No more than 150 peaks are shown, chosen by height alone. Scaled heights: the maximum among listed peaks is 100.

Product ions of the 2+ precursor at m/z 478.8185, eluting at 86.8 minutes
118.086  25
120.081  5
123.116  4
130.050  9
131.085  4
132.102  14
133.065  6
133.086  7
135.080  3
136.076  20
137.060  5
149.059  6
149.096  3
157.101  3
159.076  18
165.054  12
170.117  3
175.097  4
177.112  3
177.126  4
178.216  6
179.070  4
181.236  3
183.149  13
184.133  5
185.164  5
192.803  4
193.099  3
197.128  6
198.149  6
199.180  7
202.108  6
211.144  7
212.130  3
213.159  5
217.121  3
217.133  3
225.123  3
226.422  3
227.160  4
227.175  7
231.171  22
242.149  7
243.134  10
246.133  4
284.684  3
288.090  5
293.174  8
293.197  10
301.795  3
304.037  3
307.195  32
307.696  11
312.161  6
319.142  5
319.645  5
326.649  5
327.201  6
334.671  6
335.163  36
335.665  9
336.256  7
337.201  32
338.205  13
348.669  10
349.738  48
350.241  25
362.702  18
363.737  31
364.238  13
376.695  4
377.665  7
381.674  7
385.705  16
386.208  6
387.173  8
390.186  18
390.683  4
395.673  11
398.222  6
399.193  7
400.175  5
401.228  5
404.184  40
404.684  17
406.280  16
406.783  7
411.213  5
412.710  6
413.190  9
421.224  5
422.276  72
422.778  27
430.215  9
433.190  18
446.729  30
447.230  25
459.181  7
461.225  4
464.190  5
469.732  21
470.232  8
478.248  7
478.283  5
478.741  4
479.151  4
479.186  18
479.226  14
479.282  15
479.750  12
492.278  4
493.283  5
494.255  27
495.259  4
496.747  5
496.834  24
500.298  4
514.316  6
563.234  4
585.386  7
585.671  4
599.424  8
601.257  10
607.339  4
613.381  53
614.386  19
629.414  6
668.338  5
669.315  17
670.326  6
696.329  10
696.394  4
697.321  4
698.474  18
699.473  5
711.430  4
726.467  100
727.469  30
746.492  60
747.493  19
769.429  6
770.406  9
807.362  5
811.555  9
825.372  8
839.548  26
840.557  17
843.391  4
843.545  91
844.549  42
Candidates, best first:
1. LPFRVLLV, probability 99%
Calculated mass: 955.6219 Da
Precursor mass error: +0.6 ppm
Intensity explained: 42%
Bond coverage: 7 of 7
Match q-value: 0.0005
Protein: WD repeat-containing protein 54 (WDR54, Q9H977)
Position in protein: 80-87
What each peak is: 118.09 is y1; 120.08 is imm. F; 183.15 is a2; 211.14 is b2; 213.16 is y2-H2O; 231.17 is y2; 307.20 is b5^2; 307.70 is b5^2+i; 363.74 is b6^2; 364.24 is b6^2+i; 401.23 is internal-PFR; 422.28 is y7^2; 422.78 is y7^2+i; 500.30 is internal-PFRV; 514.32 is b4; 585.39 is a5; 599.42 is y5; 613.38 is b5; 614.39 is b5+i; 698.47 is a6; 699.47 is a6+i; 726.47 is b6; 727.47 is b6+i; 746.49 is y6; 747.49 is y6+i; 811.56 is a7; 839.55 is b7; 840.56 is b7+i; 843.55 is y7; 844.55 is y7+i

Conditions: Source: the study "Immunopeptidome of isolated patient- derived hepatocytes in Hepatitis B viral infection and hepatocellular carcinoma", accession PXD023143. Species sampled: Homo sapiens. Sample details: extract: HLA-I bound peptides (immunoprecipitation). Enzyme field: none; sample not digested. The measurements used Orbitrap Fusion Lumos as the mass spectrometer and HCD for fragmentation.